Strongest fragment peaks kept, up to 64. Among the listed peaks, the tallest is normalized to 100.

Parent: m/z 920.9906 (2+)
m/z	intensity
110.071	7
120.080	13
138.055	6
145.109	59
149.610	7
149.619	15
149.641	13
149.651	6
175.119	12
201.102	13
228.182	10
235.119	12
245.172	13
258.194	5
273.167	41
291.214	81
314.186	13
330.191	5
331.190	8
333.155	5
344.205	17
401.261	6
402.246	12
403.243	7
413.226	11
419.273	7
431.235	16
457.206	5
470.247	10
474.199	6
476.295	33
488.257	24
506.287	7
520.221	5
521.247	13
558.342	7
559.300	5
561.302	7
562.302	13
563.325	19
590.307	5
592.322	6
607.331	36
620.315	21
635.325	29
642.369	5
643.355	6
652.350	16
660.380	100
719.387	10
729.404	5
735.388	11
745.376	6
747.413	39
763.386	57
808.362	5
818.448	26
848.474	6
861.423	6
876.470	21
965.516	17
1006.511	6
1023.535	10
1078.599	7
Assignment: [+144.1021]-QASGFQLFASPSGQK[+144.1021]
Confidence: very high, 99%
Elemental formula: C77[13C]6H129N21[15N]2O24 | Mass error: -3.1 ppm | Protein match: Lactotransferrin (Ltf, P08071) | Protein positions: 300-314 | Species: Mus musculus | Observed mass: 1839.967 Da
Peak labels:
| m/z | ion |
|---|---|
| 291.214 | y1 |
| 419.273 | y2 |
| 476.295 | y3 |
| 563.325 | y4 |
| 660.380 | y5 |
| 747.413 | y6 |
| 818.448 | y7 |
| 965.516 | y8 |
| 1078.599 | y9 |
| 273.167 | b1 |
| 344.205 | b2 |
| 431.235 | b3 |
| 488.257 | b4 |
| 635.325 | b5 |
| 763.386 | b6 |
| 876.470 | b7 |
| 1023.535 | b8 |
| 401.261 | y2-H2O |
| 402.246 | y2-NH3 |
| 642.369 | y5-H2O |
| 643.355 | y5-NH3 |
| 729.404 | y6-H2O |
| 413.226 | b3-H2O |
| 470.247 | b4-H2O |
| 745.376 | b6-H2O |
| 1006.511 | b8-NH3 |
| 245.172 | a1 |
| 403.243 | a3 |
| 607.331 | a5 |
| 735.388 | a6 |
| 848.474 | a7 |
| 333.155 | internal-GFQ |
| 120.080 | imm. F |
| 145.109 | tag ion |

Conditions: Origin (species): Mus musculus. Experimental condition: material: sperm; itraq mix: Cmtm4 knockout and wild type. The digest was prepared with trypsin. Analysis was carried out on Q Exactive.